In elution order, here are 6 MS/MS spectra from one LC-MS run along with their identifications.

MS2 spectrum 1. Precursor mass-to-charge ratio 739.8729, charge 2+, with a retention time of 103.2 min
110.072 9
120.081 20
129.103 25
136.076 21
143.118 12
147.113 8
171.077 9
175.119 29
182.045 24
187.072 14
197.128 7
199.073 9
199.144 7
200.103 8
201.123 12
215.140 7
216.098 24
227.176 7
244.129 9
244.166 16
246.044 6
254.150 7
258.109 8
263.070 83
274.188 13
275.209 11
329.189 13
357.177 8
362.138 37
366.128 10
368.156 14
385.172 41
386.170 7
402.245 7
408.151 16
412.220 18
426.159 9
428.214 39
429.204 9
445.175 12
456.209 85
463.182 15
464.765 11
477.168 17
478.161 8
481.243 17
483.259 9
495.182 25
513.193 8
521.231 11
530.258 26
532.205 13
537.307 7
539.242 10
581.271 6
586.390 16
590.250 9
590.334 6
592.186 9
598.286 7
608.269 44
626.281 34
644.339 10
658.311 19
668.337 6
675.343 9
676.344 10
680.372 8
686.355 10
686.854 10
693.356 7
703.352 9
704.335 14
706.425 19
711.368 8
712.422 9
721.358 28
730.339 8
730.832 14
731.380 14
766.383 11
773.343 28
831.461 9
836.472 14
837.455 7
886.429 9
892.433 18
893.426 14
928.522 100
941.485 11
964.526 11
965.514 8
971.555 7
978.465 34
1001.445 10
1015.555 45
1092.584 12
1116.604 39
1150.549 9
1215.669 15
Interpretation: DM[Oxidation]VTSPGGTTIAGVR selected as M+1, near certain
Elemental formula: C60H104N18O23S
Fragment assignments: 175.119 (y1); 199.073 (b2-64); 216.098 (internal-GGT); 263.070 (b2); 274.188 (y2); 362.138 (b3); 402.245 (y4); 445.175 (b4-18); 463.182 (b4); 464.765 (y10^2+); 532.205 (b5-18); 928.522 (y10); 1015.555 (y11); 1116.604 (y12); 1215.669 (y13)

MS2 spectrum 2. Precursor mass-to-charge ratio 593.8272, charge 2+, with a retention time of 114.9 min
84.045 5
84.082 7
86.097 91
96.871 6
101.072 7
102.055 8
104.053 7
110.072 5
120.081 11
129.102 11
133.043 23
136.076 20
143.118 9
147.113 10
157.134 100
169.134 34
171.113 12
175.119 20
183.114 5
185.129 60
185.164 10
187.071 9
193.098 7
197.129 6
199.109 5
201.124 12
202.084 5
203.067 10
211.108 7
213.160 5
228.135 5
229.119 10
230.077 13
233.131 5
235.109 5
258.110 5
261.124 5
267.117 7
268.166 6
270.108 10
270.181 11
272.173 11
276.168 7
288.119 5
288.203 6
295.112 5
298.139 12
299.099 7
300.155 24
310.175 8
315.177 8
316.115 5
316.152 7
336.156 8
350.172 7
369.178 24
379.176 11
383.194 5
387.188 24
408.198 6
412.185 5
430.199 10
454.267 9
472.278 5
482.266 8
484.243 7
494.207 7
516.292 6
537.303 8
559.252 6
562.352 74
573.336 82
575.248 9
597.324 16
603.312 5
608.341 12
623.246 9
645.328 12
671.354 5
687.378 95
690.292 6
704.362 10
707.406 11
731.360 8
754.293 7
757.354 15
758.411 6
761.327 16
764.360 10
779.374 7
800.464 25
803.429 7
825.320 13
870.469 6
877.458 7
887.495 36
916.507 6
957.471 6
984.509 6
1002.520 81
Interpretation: ALDSINPSLTR, near certain
Elemental formula: C50H87N15O18
Fragment assignments: 86.097 (immonium L/I); 157.134 (a2); 175.119 (y1); 183.114 (internal-SI-18); 185.129 (b2); 201.124 (internal-SI); 203.067 (internal-DS); 228.135 (internal-IN); 229.119 (internal-LD); 276.168 (y2); 298.139 (internal-LDS-18); 300.155 (b3); 316.152 (internal-LDS); 369.178 (b4-18); 387.188 (b4); 482.266 (b5-18); 573.336 (y5); 687.378 (y6); 800.464 (y7); 870.469 (y8-17); 887.495 (y8); 984.509 (y9-18); 1002.520 (y9)

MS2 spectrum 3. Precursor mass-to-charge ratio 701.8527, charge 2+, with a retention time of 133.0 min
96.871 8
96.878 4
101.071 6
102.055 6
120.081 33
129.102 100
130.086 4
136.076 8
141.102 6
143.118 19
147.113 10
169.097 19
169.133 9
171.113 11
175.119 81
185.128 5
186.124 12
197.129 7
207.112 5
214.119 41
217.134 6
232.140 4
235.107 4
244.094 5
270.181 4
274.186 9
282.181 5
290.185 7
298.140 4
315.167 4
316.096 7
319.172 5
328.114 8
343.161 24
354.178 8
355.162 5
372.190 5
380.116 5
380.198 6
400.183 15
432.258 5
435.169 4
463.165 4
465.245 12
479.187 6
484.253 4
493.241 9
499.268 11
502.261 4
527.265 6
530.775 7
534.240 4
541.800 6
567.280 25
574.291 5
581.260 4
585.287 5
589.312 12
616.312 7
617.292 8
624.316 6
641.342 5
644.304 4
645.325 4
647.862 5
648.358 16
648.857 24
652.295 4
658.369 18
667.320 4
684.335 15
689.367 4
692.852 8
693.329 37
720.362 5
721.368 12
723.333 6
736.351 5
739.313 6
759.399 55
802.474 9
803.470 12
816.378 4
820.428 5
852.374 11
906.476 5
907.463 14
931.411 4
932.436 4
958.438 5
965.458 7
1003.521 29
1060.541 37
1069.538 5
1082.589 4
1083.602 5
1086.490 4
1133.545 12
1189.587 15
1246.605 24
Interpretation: [Carbamidomethyl]-VGEGPFPTELSGR, very likely
Elemental formula: C61H95N17O21
Fragment assignments: 102.055 (immonium E); 120.081 (immonium F); 129.102 (a1); 175.119 (y1); 186.124 (a2); 214.119 (b2); 232.140 (y2); 244.094 (internal-GEG); 315.167 (a3); 319.172 (y3); 343.161 (b3); 372.190 (a4); 400.183 (b4); 432.258 (y4); 502.261 (y9^2+); 530.775 (y10^2+); 585.287 (internal-PTELSG); 616.312 (a6); 644.304 (b6); 645.325 (y6-17); 692.852 (precursor-18^2+); 759.399 (y7); 906.476 (y8); 1003.521 (y9); 1060.541 (y10); 1189.587 (y11); 1246.605 (y12)

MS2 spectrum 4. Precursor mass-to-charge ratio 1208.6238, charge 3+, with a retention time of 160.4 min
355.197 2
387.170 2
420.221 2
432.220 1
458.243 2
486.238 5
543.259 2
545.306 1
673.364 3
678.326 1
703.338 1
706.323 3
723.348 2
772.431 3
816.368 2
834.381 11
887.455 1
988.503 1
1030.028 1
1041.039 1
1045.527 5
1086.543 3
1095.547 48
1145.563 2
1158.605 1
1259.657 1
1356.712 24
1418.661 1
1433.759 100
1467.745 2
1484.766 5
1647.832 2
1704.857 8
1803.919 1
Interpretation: FVQAGSEVSALLGRM[Oxidation]PSAVGYQPTLGTDVGALQER selected as M+3, very likely
Elemental formula: C157H254N44O52S
Fragment assignments: 355.197 (internal-PSAV); 432.220 (y3); 486.238 (b5-17); 545.306 (y4); 673.364 (y6); 772.431 (y7); 887.455 (y8); 988.503 (y9); 1030.028 (y20^2+); 1045.527 (y10); 1158.605 (y11); 1259.657 (b13); 1356.712 (y13); 1467.745 (y14-17); 1484.766 (y14); 1647.832 (y15); 1704.857 (y16); 1803.919 (y17)

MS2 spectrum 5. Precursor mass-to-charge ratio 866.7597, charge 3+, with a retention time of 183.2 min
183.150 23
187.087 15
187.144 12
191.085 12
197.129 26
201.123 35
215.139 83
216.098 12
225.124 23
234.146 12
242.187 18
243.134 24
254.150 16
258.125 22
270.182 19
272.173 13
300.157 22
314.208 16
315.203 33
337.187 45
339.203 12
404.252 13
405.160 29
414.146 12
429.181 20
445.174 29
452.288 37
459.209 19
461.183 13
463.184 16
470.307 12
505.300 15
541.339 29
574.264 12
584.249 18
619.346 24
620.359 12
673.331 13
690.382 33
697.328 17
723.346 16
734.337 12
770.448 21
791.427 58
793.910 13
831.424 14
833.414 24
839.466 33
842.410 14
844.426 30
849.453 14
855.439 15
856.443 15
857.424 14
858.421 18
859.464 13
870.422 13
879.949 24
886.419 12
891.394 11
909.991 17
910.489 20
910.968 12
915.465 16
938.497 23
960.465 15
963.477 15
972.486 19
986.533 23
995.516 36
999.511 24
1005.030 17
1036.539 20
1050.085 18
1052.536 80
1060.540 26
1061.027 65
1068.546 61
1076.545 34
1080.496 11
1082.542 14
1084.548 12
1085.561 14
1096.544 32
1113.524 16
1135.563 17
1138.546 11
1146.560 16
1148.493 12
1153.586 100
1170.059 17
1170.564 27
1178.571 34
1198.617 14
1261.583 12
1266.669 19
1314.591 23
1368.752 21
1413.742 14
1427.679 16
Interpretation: ELGM[Dioxidation]PIIM[Oxidation]HDFITGGFTANTGLSK, very likely
Elemental formula: C114H180N28O37S2
Fragment assignments: 215.139 (a2); 216.098 (internal-TGG); 225.124 (b2-18); 234.146 (y2); 243.134 (b2); 300.157 (b3); 404.252 (y4); 445.174 (b4-18); 463.184 (b4); 505.300 (y5); 619.346 (y6); 690.382 (y7); 723.346 (b12^2+); 791.427 (y8); 833.414 (y16^2+); 938.497 (y9); 963.477 (y18^2+); 995.516 (y10); 1052.536 (y11); 1068.546 (y20^2+); 1153.586 (y12); 1170.059 (y22-17^2+); 1170.564 (y22-17^2+ iso1); 1178.571 (y22^2+); 1266.669 (y13); 1314.591 (b11-18); 1413.742 (y14); 1427.679 (b12-18)

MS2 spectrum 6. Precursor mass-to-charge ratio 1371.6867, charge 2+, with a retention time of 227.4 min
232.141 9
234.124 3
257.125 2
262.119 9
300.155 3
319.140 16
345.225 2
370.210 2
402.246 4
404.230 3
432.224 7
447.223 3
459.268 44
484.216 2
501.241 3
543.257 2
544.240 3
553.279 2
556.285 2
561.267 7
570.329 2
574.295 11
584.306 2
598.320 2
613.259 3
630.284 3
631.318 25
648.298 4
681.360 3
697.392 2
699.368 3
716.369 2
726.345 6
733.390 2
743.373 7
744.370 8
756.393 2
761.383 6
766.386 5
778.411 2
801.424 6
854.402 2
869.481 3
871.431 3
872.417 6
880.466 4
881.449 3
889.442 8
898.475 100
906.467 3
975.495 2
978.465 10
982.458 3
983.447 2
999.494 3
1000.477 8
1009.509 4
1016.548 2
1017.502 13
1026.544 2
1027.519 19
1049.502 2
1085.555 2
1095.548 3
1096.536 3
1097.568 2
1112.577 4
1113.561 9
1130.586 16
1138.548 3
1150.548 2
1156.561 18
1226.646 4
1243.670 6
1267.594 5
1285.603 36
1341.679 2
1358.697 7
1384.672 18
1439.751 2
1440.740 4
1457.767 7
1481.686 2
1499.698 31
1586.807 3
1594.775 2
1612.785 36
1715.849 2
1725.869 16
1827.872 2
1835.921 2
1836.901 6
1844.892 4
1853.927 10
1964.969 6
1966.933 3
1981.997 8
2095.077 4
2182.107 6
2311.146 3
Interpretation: NFGIESLQQILDVEEEPGLGN[Deamidated]GGLGR, near certain
Elemental formula: C118H188N32O43
Fragment assignments: 232.141 (y2); 234.124 (a2); 257.125 (internal-QQ); 262.119 (b2); 300.155 (internal-GIE); 319.140 (b3); 345.225 (y3); 370.210 (internal-LQQ); 402.246 (y4); 404.230 (a4); 432.224 (b4); 447.223 (internal-FGIE); 459.268 (y5); 543.257 (b5-18); 544.240 (b5-17); 561.267 (b5); 574.295 (y6); 630.284 (b6-18); 631.318 (y7); 648.298 (b6); 733.390 (a7); 743.373 (b7-18); 761.383 (b7); 801.424 (y9); 871.431 (b8-18); 872.417 (b8-17); 881.449 (y10-17); 889.442 (b8); 898.475 (y10); 999.494 (b9-18); 1000.477 (b9-17); 1009.509 (y11-18); 1017.502 (b9); 1027.519 (y11); 1112.577 (b10-18); 1113.561 (b10-17); 1130.586 (b10); 1138.548 (y12-18); 1156.561 (y12); 1226.646 (b11-17); 1243.670 (b11); 1267.594 (y13-18); 1285.603 (y13); 1341.679 (b12-17); 1358.697 (b12); 1384.672 (y14); 1439.751 (b13-18); 1440.740 (b13-17); 1457.767 (b13); 1481.686 (y15-18); 1499.698 (y15); 1586.807 (b14); 1594.775 (y16-18); 1612.785 (y16); 1715.849 (b15); 1725.869 (y17); 1827.872 (b16-17); 1835.921 (y18-18); 1836.901 (y18-17); 1844.892 (b16); 1853.927 (y18); 1964.969 (y19-17); 1981.997 (y19); 2095.077 (y20); 2182.107 (y21); 2311.146 (y22)

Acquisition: Sample conditions: organism: Synechococcus; treatment: cyanophage infection. Cleaved with trypsin. Note that the data were acquired on Q Exactive with HCD fragmentation.